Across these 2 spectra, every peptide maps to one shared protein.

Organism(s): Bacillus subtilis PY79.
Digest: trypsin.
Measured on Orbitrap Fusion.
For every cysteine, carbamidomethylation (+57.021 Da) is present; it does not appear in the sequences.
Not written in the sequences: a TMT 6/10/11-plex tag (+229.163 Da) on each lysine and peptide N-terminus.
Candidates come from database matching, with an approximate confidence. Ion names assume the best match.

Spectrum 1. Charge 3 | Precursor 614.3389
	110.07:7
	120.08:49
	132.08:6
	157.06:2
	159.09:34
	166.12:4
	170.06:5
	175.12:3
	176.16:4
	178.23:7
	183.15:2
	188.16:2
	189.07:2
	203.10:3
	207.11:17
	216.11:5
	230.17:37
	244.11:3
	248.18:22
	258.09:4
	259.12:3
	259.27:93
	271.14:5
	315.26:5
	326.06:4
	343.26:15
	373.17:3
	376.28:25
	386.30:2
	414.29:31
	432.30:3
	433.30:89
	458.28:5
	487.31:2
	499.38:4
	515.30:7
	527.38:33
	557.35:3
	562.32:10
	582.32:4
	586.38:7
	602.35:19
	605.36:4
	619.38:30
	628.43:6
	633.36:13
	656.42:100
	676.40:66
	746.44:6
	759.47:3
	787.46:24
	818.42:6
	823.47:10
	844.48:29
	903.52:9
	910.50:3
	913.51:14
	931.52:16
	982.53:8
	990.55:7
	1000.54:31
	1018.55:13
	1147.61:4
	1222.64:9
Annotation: immonium F (120.08); immonium W (159.09); int MG (189.07); int GW-CO (216.11); intact tag (230.17); int GW (244.11); a1 (315.26); b1 (343.26); y1 (376.28); a2 (386.30); b2 (414.29); y2 (433.30); a3 (499.38); b3 (527.38); y3-NH3 (602.35); y3 (619.38); a4 (628.43); b4 (656.42); y4 (676.40); a5 (759.47); b5 (787.46); y5 (823.47); b6 (844.48); a7 (903.52); y6 (910.50); b7-H2O (913.51); b7 (931.52); a8 (990.55); b8-H2O (1000.54); b8 (1018.55); b9-H2O (1147.61); b10 (1222.64)
Peptide: LAIEMGSSFGWGK
Reliability: 99%

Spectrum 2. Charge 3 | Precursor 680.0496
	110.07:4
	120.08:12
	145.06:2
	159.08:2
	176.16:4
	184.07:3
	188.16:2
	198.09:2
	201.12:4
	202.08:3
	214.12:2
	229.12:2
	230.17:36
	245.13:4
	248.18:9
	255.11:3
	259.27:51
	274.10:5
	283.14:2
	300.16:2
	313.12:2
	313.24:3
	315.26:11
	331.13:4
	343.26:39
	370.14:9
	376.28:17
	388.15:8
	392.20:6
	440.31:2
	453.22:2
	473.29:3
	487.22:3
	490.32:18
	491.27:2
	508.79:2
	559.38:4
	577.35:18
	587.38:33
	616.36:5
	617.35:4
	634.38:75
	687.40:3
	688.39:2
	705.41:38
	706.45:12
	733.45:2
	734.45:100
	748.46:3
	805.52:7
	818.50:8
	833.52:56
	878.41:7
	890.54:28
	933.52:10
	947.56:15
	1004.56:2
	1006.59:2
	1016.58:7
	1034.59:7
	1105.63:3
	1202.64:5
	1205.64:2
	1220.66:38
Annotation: immonium F (120.08); int GS (145.06); int SA (159.08); int SN-H2O (184.07); int DL-CO (201.12); int SN (202.08); int VGG (214.12); int DL (229.12); intact tag (230.17); int PF (245.13); int SAD (274.10); int ADL (300.16); a1 (315.26); int GSAD (331.13); b1 (343.26); y1 (376.28); int PFF (392.20); b2 (440.31); y2-NH3 (473.29); y2 (490.32); int PFFV (491.27); a3 (559.38); y3 (577.35); b3 (587.38); y4-H2O (616.36); y4-NH3 (617.35); y4 (634.38); y5-H2O (687.40); y5-NH3 (688.39); y5 (705.41); a4 (706.45); b4 (734.45); a5 (805.52); y6 (818.50); b5 (833.52); b6 (890.54); y7 (933.52); b7 (947.56); y8 (1004.56); a8 (1006.59); b8-H2O (1016.58); b8 (1034.59); b9 (1105.63); b10-H2O (1202.64); y11 (1205.64); b10 (1220.66)
Peptide: IPFFVGGSADLAGSNK
Reliability: 99%

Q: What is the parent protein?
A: Transketolase (tkt, P45694).

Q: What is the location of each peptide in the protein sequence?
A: IPFFVGGSADLAGSNK (371-386), LAIEMGSSFGWGK (611-623).

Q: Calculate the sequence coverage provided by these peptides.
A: Coverage 4% (29/667 residues).